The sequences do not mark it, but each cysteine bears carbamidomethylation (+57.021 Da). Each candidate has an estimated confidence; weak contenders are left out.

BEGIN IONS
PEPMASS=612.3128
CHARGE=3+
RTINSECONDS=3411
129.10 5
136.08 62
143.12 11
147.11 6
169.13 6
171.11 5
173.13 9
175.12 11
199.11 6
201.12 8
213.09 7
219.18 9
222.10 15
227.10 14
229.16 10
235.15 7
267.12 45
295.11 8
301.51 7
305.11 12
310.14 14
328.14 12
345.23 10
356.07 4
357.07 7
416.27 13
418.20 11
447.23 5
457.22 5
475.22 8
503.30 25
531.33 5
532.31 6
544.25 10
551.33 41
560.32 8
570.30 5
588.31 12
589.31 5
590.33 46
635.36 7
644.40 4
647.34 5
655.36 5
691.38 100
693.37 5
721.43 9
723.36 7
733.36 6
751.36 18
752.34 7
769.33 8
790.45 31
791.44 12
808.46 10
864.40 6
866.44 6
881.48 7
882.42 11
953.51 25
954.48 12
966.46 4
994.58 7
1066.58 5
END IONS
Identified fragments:
m/z 175.12: y1
m/z 345.23: y3
m/z 416.27: y4
m/z 503.30: y5
m/z 590.33: y6
m/z 691.38: y7
m/z 790.45: y8
m/z 953.51: y9
m/z 1066.58: y10
m/z 295.11: b2
m/z 769.33: b6
m/z 882.42: b7
m/z 864.40: b7-H2O
m/z 267.12: a2
m/z 143.12: int GI-CO
m/z 171.11: int GI
m/z 173.13: int VT-CO
m/z 199.11: int PE-CO
m/z 201.12: int VT
m/z 227.10: int PE
m/z 475.22: int PETF
m/z 136.08: imm(Y)
Sequences that fit:
* MYPETFLYVTSSAGIR (99%)
Chemical formula: C84H127N19O25S | Precursor mass error: +10.6 ppm | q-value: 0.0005 | Order taken from the database: M1-Y2, P3-F6, G14-I15

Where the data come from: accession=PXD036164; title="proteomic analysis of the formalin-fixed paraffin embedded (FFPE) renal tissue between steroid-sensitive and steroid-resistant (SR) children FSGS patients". Organism: Homo sapiens. Sample details: material: kidney biopsy, formalin-fixed paraffin-embedded; clinical group: focal segmental glomerulosclerosis (children). Digest: trypsin. The measurements used Q Exactive HF as the mass spectrometer and HCD for fragmentation.